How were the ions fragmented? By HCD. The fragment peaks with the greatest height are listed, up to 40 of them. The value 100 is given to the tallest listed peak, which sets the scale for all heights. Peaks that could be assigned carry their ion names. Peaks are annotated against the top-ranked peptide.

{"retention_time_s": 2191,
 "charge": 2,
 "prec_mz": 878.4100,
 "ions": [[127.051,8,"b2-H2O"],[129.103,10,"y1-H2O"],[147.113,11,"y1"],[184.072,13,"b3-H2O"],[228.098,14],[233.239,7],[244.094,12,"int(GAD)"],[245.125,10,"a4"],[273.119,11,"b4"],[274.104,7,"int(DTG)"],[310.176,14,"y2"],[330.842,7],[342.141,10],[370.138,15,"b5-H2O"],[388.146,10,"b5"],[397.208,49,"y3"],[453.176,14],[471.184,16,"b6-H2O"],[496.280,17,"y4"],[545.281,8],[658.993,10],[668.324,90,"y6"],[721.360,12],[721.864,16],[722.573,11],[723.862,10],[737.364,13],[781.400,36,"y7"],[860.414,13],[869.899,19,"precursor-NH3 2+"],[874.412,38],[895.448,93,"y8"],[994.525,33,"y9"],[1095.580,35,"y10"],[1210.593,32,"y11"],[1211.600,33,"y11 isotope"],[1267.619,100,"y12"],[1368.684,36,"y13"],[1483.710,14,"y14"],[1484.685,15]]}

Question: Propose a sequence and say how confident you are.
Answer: GSGADTGDTVNIGDVSYK
ID confidence: 99%
Lower-ranked matches: none found

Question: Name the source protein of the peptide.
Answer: von Willebrand factor A domain-containing protein 8 (VWA8, A3KMH1), residues 49 to 66.

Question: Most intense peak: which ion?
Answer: The peak at m/z 1267.619 is y12: the last 12 residues (GDTVNIGDVSYK), charge 1+.

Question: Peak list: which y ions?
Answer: y1, y2, y3, y4, y6, y7, y8, y9, y10, y11, y12, y13 and y14.

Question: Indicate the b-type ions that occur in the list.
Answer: b4 and b5.